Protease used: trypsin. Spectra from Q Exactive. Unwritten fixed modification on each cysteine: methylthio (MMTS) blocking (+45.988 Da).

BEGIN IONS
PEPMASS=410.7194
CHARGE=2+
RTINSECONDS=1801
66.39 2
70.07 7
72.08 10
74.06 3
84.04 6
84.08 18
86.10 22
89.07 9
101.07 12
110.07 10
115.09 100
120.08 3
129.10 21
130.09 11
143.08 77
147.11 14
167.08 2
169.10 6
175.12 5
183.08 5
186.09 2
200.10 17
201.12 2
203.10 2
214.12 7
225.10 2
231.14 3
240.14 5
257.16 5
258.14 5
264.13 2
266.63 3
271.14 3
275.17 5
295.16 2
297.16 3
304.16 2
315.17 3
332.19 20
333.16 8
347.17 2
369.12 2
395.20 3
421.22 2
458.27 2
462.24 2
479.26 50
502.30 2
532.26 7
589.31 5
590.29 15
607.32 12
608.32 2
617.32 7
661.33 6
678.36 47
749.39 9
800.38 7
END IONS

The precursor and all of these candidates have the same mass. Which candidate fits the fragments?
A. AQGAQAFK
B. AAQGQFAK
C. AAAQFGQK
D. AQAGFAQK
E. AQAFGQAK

It is C, AAAQFGQK. b and y ions with a match: 3 for A, 5 for B, 11 for C, 5 for D and 4 for E.

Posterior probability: 99%
Peak assignments: 147.11 y1 | 275.17 y2 | 332.19 y3 | 479.26 y4 | 240.14 y4^2 | 607.32 y5 | 304.16 y5^2 | 678.36 y6 | 749.39 y7 | 143.08 b2 | 214.12 b3 | 129.10 y1-18 | 130.09 y1-17 | 257.16 y2-18 | 258.14 y2-17 | 315.17 y3-17 | 462.24 y4-17 | 590.29 y5-17 | 661.33 y6-17 | 115.09 a2 | 186.09 internal GQ | 200.10 internal AQ | 271.14 internal AAQ | 333.16 internal QFG | 347.17 internal AQF | 84.04 imm(Q-17) | 84.08 imm(K-17) | 101.07 imm(Q) | 120.08 imm(F)